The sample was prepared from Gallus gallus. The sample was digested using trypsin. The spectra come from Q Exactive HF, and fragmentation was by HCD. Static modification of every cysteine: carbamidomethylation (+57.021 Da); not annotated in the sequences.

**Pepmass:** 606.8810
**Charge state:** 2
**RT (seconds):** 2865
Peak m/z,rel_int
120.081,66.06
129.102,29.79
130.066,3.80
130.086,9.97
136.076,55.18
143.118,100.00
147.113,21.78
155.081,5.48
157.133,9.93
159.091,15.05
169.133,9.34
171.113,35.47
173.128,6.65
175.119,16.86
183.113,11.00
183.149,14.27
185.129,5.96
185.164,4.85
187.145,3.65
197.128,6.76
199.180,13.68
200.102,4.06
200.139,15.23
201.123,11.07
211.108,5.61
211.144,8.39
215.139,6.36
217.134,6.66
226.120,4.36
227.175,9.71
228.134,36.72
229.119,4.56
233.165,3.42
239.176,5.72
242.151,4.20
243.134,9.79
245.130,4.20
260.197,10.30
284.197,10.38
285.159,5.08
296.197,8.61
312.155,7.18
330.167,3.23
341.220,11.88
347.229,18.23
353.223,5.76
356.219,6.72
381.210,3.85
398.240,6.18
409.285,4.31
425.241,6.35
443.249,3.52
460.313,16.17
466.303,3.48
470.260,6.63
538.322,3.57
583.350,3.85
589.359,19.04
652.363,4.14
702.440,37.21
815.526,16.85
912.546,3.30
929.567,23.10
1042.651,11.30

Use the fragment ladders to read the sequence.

From precursor m/z 606.8810 and charge 2+, the neutral mass comes to 1211.747 Da.

y series, C-terminal end first, starting from the mass of water plus a proton (19.018):
y1 147.113: +128.095 = K
y2 260.197: +113.084 = L/I
y3 347.229: +87.032 = S
y4 460.313: +113.084 = L/I
y5 589.359: +129.046 = E
y6 702.440: +113.081 = L/I
y7 815.526: +113.086 = L/I
y8 929.567: +114.041 = N
y9 1042.651: +113.084 = L/I
From: last y ion; to: whole peptide (MH+); difference: 170.10 = a gap (could be A + V, or G + L/I, in either order)

Beginning at a proton (1.007), read the b ions from the N-terminus:
b2 171.113: +170.106 = a gap (could be A + V, or G + L/I, in either order)
b3 284.197: +113.084 = L/I
b4 398.240: +114.043 = N

Together the steps give (170.106 Da)LNLLELSLK, with each open stretch written as its mass. Each L may be isoleucine.

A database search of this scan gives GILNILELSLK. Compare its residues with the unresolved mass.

GI accounts for the 170.106 gap (calc. 170.106).
The whole peptide comes to 1211.749 Da, against 1211.747 measured.

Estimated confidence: very high
Fragment assignments:
y(1)	147.11
y(2)	260.20
y(3)	347.23
y(4)	460.31
y(5)	589.36
y(6)	702.44
y(7)	815.53
y(8)	929.57
y(9)	1042.65
b(2)	171.11
b(3)	284.20
b(4)	398.24
y(1)-18	129.10
y(1)-17	130.09
y(8)-17	912.55
b(4)-17	381.21
a(2)	143.12
int. LS-28	173.13
int. LS-18	183.11
int. IL-28	199.18
int. LN-28	200.14
int. LS	201.12
int. LE-28	215.14
int. IL	227.18
int. LN	228.13
int. LE	243.13
int. ELS-18	312.16
int. ELS	330.17
int. ILN	341.22
int. ILE	356.22
int. LELS	443.25
int. NILE	470.26